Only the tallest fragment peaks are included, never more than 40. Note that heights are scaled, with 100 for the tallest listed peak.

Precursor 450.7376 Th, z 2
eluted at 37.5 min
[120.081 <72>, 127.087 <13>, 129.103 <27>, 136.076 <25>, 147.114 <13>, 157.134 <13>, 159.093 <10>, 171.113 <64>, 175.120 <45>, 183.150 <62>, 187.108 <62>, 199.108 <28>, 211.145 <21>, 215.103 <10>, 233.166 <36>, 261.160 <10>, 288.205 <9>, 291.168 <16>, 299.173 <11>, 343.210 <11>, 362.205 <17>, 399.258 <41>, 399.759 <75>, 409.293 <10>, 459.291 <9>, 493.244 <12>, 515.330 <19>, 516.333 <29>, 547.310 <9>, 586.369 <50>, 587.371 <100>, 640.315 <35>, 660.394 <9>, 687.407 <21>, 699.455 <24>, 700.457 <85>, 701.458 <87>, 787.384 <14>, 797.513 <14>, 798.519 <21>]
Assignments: 147.114 y1 +K, 291.168 y3 +SG, 362.205 y4 +A, 493.244 y5 +M, 640.315 y6 +F, 787.384 y7 +F, 261.160 b2 +IF, 129.103 y1-H2O, 187.108 y2-NH3, 233.166 a2, 120.081 imm(F)
Possible identities:
* IFFMASGK 0.99
Precursor mass error: +3.5 ppm
Source protein: Translation factor GUF1 homolog, chloroplastic (At5g08650, Q9FNM5)
Position in protein: 304-311
Protein's organism: Arabidopsis thaliana

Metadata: Species: Arabidopsis thaliana. The study asks how state transitions affect thylakoid protein turnover in Arabidopsis. In vivo 15N labelling was used to measure turnover rates in wild type Col-0 and in stn7-1 and tap38-1 knockout mutants, which are locked in State I and State II respectively. Only two wild-type runs, at labelling time points T0 and T1, are present here. Conditions of this sample: strain: Col-0; genotype: wild type; treatment: 15N metabolic labelling. Digestion was done with trypsin. The peptide ions were fragmented by HCD; the mass spectrometer was Orbitrap Exploris 240.